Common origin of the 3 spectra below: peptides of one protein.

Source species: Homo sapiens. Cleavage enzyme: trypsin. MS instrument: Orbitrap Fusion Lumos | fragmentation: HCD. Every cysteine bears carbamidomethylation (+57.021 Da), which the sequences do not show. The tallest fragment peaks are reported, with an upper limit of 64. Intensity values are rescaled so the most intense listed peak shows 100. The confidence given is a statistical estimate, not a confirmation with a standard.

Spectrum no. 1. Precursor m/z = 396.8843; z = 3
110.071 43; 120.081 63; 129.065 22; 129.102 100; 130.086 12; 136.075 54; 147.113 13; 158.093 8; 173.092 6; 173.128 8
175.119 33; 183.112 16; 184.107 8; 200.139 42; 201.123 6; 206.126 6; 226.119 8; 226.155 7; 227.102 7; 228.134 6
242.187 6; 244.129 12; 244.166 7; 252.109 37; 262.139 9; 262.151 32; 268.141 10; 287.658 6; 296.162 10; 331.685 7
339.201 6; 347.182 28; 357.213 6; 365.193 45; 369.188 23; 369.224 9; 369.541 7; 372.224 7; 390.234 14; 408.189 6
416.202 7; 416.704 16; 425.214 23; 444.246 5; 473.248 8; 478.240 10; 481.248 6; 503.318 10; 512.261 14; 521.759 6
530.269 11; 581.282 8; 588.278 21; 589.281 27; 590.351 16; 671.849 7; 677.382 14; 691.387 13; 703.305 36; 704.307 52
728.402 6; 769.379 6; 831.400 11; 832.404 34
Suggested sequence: HNLFSSIKDK, 99%
Fragment annotation: 147.113 y1, 262.139 y2, 390.234 y3, 503.318 y4, 590.351 y5, 677.382 y6, 252.109 b2, 365.193 b3, 512.261 b4, 129.102 y1-H2O, 130.086 y1-NH3, 244.129 y2-H2O, 372.224 y3-H2O, 347.182 b3-H2O, 581.282 b5-H2O, 357.213 int(IKD), 444.246 int(SIKD), 110.071 immonium H, 120.081 immonium F

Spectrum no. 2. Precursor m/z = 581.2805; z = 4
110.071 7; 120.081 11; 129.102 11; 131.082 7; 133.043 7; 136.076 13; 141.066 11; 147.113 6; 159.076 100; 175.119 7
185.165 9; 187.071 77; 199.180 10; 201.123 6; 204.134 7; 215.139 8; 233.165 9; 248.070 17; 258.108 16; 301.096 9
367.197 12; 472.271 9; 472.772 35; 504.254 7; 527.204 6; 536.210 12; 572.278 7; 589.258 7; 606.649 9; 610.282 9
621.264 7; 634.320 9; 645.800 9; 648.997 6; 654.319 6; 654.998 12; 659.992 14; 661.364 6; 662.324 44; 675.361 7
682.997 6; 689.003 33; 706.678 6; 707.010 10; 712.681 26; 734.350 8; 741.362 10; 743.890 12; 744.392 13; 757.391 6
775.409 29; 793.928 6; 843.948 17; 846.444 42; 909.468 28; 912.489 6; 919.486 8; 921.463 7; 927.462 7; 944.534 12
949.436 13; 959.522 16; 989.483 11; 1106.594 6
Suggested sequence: DAASCMTVHDKFLALGTHYGK, 99%
Fragment annotation: 147.113 y1, 204.134 y2, 367.197 y3, 504.254 y4, 662.324 y6, 775.409 y7, 846.444 y8, 959.522 y9, 1106.594 y10, 675.361 y12++, 743.890 y13++, 843.948 y15++, 909.468 y16++, 606.649 y16+++, 989.483 y17++, 659.992 y17+++, 689.003 y18+++, 712.681 y19+++, 187.071 b2, 258.108 b3, 129.102 y1-H2O, 757.391 y7-H2O, 159.076 a2, 201.123 int(TV), 248.070 int(SC), 110.071 immonium H, 120.081 immonium F, 133.043 immonium C(cam), 136.076 immonium Y, 744.392 y13++ 13C

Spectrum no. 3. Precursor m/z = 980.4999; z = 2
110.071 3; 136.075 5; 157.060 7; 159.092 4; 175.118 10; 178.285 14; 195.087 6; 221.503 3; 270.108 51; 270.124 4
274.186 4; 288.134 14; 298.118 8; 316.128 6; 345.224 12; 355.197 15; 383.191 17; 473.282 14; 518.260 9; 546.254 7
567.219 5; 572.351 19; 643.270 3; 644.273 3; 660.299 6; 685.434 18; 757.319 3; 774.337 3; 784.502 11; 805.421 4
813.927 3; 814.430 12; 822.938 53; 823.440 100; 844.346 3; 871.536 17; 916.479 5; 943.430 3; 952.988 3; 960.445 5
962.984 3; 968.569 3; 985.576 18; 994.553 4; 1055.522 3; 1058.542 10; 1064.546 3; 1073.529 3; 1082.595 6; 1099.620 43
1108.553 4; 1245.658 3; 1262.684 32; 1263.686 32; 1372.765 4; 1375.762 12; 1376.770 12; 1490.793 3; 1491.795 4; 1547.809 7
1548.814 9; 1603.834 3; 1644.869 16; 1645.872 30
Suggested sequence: EWPGDLYNNSVIVQAVR, 99%
Fragment annotation: 175.118 y1, 274.186 y2, 345.224 y3, 473.282 y4, 572.351 y5, 685.434 y6, 784.502 y7, 871.536 y8, 985.576 y9, 1099.620 y10, 1262.684 y11, 1375.762 y12, 1490.793 y13, 1547.809 y14, 1644.869 y15, 822.938 y15++, 316.128 b2, 1082.595 y10-NH3, 1245.658 y11-NH3, 813.927 y15-H2O++, 814.430 y15-NH3++, 298.118 b2-H2O, 567.219 b5-H2O, 288.134 a2, 270.108 int(PGD), 383.191 int(PGDL), 546.254 int(PGDLY), 660.299 int(PGDLYN), 136.075 immonium Y, 159.092 immonium W, 823.440 y15++ 13C, 1263.686 y11 13C, 1376.770 y12 13C, 1491.795 y13 13C, 1548.814 y14 13C, 1645.872 y15 13C

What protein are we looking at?
Vacuolar protein sorting-associated protein 41 homolog (VPS41, P49754).

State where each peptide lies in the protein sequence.
DAASCMTVHDKFLALGTHYGK (46-66), EWPGDLYNNSVIVQAVR (482-498), HNLFSSIKDK (546-555).

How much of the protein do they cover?
That is 48 of 854 residues, so 6%.